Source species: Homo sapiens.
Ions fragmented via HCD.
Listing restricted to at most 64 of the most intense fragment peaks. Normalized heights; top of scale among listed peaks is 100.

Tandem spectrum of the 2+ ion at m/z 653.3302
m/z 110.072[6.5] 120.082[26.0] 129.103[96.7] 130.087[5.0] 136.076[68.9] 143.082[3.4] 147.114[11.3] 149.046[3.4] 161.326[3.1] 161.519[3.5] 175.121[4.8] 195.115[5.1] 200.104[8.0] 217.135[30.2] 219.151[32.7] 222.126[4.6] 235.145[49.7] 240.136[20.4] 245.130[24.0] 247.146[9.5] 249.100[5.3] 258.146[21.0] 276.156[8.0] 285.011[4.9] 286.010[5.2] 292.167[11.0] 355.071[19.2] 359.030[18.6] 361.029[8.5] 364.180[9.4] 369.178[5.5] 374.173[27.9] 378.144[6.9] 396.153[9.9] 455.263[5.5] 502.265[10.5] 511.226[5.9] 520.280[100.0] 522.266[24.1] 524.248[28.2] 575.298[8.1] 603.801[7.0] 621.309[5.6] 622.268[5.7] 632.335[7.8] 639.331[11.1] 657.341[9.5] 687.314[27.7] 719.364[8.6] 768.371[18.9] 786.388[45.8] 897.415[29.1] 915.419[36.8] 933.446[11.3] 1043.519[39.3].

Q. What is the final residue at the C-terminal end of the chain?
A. Lysine, symbol K.

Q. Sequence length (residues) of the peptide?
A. Peptide length = 10 residues.

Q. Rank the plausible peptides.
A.
1) VYKEEHPFEK, probability 0.99

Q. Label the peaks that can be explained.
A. 110.072 [imm(H)], 120.082 [imm(F)], 129.103 [y1-H2O], 130.087 [y1-NH3], 136.076 [imm(Y)], 147.114 [y1], 235.145 [a2], 245.130 [b2-H2O], 258.146 [y2-H2O], 276.156 [y2], 292.167 [internal-YK], 374.173 [internal-PFE], 378.144 [internal-EEH-H2O], 396.153 [internal-EEH], 502.265 [b4-H2O], 520.280 [b4], 522.266 [y8++], 524.248 [internal-KEEH], 603.801 [y9++], 639.331 [y5-H2O], 657.341 [y5], 768.371 [b6-H2O], 786.388 [b6], 897.415 [y7-H2O], 915.419 [y7], 1043.519 [y8]